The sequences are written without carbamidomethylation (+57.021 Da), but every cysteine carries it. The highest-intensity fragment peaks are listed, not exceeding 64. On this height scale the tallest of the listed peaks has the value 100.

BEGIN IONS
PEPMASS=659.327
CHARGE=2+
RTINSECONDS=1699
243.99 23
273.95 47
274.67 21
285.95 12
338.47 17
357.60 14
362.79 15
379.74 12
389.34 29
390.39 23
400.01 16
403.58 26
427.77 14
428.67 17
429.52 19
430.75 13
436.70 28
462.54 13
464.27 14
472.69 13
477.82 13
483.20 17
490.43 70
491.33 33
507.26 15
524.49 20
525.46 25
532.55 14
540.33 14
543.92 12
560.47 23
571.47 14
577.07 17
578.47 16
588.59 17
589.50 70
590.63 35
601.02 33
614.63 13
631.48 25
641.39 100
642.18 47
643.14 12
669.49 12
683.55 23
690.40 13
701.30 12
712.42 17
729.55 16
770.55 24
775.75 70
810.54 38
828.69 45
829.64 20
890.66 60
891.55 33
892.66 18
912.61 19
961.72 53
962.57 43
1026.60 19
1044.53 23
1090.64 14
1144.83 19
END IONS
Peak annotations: 389.34 is y3 | 490.43 is y4 | 589.50 is y5 | 775.75 is y6 | 890.66 is y7 | 961.72 is y8 | 729.55 is b7 | 828.69 is b8 | 1044.53 is b10 | 571.47 is y5-H2O | 525.46 is b6-H2O | 810.54 is b8-H2O | 1026.60 is b10-H2O | 590.63 is y5 M+1 | 829.64 is b8 M+1 | 891.55 is y7 M+1
Likeliest peptide: ADGLADWVTDVR
Match confidence: 99%
Close rivals: -
Formula: C57H88N16O20 | Backbone bonds with an ion: 7 of 11 | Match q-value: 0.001 | From protein: Esterase (SLIV_07595, A0ABM5QXM2) | Taxon: Streptomyces lividans | Neutral mass: 1316.639 Da | Residues whose order the peaks leave open: A1-L4, V11-R12

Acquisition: This one is from Streptomyces lividans TK24. Sample conditions: strain: TK24; material: culture supernatant (secretome); medium: minimal medium; time: late-log exponential phase; method: in-solution digestion. The peptides result from digestion with trypsin. Tandem mass spectra were obtained by CID. Fragment m/z values are accurate only to about 0.5.